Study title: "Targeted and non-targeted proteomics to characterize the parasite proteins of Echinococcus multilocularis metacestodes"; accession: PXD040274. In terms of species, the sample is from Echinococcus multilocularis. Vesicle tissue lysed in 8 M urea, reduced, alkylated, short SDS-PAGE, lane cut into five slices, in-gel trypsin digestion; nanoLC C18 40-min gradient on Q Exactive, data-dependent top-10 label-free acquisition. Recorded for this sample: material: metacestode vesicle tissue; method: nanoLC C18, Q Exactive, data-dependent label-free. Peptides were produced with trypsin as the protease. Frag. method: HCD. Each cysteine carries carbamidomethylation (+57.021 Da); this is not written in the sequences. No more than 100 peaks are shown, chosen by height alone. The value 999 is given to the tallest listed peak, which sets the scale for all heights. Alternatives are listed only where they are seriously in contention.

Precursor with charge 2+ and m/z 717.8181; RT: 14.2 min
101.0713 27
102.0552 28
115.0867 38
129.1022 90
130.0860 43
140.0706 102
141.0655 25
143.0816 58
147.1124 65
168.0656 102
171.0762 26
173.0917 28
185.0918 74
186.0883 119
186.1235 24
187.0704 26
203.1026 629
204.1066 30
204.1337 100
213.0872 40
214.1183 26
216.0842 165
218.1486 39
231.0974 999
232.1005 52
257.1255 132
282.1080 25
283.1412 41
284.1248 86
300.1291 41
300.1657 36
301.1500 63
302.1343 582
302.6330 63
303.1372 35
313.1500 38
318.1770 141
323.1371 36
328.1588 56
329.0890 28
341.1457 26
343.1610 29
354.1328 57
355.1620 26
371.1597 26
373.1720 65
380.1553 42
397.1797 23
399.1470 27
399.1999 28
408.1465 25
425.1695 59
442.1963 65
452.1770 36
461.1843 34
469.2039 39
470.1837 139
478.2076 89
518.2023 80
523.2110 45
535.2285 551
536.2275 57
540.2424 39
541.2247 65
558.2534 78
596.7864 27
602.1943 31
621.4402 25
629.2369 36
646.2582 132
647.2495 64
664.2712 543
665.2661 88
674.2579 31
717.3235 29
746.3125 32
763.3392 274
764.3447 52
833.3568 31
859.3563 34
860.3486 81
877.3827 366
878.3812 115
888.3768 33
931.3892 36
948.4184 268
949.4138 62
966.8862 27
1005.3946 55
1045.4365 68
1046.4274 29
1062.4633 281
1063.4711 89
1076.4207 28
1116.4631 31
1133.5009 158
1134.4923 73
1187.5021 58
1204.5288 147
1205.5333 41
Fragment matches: y1 +K (147.1124); y2 +G (204.1337); y3 +N (318.1770); y4 +C (478.2076); y5 +G (535.2285); y6 +E (664.2712); y7 +V (763.3392); y8 +N (877.3827); y9 +A (948.4184); y10 +N (1062.4633); y11 +A (1133.5009); y12 +A (1204.5288); b2 +TE (231.0974); b3 +A (302.1343); b4 +A (373.1720); b6 +NA (558.2534); y1-H2O (129.1022); y1-NH3 (130.0860); y2-H2O (186.1235); y3-H2O (300.1657); y3-NH3 (301.1500); y4-NH3 (461.1843); y5-NH3 (518.2023); y6-H2O (646.2582); y6-NH3 (647.2495); y7-NH3 (746.3125); y8-NH3 (860.3486); y9-NH3 (931.3892); y10-NH3 (1045.4365); y11-NH3 (1116.4631); y12-NH3 (1187.5021); b2-H2O (213.0872); b3-H2O (284.1248); b4-H2O (355.1620); b5-H2O (469.2039); b5-NH3 (470.1837); b6-H2O (540.2424); b6-NH3 (541.2247); a2 (203.1026); internal-AA-CO (115.0867); internal-AA (143.0816); internal-AN (186.0883); internal-EG (187.0704); internal-NV (214.1183); internal-AAN (257.1255); internal-NAN (300.1291); internal-AANA (328.1588); internal-NVE (343.1610); internal-NANV (399.1999); imm(E) (102.0552); a2 M+1 (204.1066); b2 M+1 (232.1005); b3 M+1 (303.1372); y5 M+1 (536.2275); y7 M+1 (764.3447); y8 M+1 (878.3812); y9 M+1 (949.4138); y10 M+1 (1063.4711); y12 M+1 (1205.5333)
Top hit: TEAANANVEGCNGK
Certainty: 99%
Modifications: only the fixed ones
Chemical formula: C55H91N19O24S
Calculated monoisotopic mass: 1433.6205 Da
Intensity explained: 81%
Protein: TSP1 (EmuJ_000355800, B6VFH3)
Residues the ladder does not order: T1-E2